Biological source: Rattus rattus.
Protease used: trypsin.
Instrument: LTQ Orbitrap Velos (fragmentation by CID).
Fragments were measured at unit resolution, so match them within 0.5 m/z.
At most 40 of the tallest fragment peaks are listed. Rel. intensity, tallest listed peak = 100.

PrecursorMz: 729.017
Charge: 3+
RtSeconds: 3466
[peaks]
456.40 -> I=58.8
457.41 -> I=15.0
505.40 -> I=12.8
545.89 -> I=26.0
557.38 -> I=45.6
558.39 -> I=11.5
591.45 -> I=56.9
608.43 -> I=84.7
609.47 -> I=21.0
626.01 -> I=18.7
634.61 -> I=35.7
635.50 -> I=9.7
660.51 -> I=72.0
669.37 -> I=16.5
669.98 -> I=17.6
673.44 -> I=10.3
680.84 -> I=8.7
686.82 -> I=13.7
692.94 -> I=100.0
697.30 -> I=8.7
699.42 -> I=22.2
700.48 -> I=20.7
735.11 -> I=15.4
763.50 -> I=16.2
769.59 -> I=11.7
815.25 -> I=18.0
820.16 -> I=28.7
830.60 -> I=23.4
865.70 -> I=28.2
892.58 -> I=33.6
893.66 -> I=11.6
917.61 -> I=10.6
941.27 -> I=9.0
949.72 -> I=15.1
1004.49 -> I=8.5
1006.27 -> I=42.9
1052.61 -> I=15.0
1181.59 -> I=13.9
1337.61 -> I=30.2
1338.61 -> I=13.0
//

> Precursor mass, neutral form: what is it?
Multiplying (m/z − 1.00728) by 3 gives a neutral mass of 2184.029 Da.

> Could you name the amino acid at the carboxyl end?
Arginine, symbol R.

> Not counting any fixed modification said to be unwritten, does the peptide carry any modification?
Yes. What should be reported: an iTRAQ 8-plex tag on the N-terminus, carbamidomethylation on C6 and carbamidomethylation on C11.

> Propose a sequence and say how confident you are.
[iTRAQ8plex]-SLEEEC[Carbamidomethyl]ESSLC[Carbamidomethyl]TPALR 99%

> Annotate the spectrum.
456.40,y4+
457.41,y4+ M+1
505.40,b2+
557.38,y5+
558.39,y5+ M+1
591.45,b7++
626.01,b8-H2O++
634.61,b3+ or b8++
669.37,b9-H2O++
699.42,y6-H2O+
735.11,b10++
763.50,b4+
815.25,b11++
830.60,y7+
865.70,b12++
892.58,b5+
893.66,b5+ M+1
917.61,y8+
949.72,b14++
1004.49,y9+
1006.27,b15++
1052.61,b6+
1181.59,b7+

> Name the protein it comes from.
Protein phosphatase 1 regulatory subunit 21 (Ppp1r21, F1LYZ8, Rattus norvegicus), residues 363 to 378.

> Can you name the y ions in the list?
y4, y5, y7, y8 and y9.

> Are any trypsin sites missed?
Missed sites: 0.

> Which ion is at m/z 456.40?
You are looking at y4+ at m/z 456.40, which corresponds to the last 4 residues (PALR), charge 1+.